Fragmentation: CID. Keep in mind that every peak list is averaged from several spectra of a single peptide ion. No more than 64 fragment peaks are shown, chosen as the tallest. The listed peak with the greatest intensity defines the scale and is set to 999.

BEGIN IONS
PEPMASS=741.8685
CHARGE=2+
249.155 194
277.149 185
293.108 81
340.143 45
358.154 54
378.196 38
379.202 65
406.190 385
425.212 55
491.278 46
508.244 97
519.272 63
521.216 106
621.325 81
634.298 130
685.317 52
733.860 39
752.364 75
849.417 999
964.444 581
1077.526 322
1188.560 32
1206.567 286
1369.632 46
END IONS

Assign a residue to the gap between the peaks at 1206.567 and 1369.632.
The two peaks differ by 163.065; this matches tyrosine (Y), residue mass 163.063.

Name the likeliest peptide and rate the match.
IYEIDPMLEGFR (99%)

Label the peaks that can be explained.
379.202 y3 +GFR; 508.244 y4 +E; 621.325 y5 +L; 752.364 y6 +M; 849.417 y7 +P; 425.212 y7++; 964.444 y8 +D; 1077.526 y9 +I; 1206.567 y10 +E; 1369.632 y11 +Y; 685.317 y11++; 277.149 b2 +IY; 406.190 b3 +E; 519.272 b4 +I; 634.298 b5 +D; 1188.560 y10-H2O; 249.155 a2; 378.196 a3; 491.278 a4; 293.108 int(YE); 340.143 int(EID-H2O); 358.154 int(EID); 521.216 int(YEID)

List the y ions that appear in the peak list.
y3, y4, y5, y6, y7, y8, y9, y10 and y11.

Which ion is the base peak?
m/z 849.417 is labelled y7, which refers to the last 7 residues (PMLEGFR), charge 1+.

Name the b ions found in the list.
b2, b3, b4 and b5.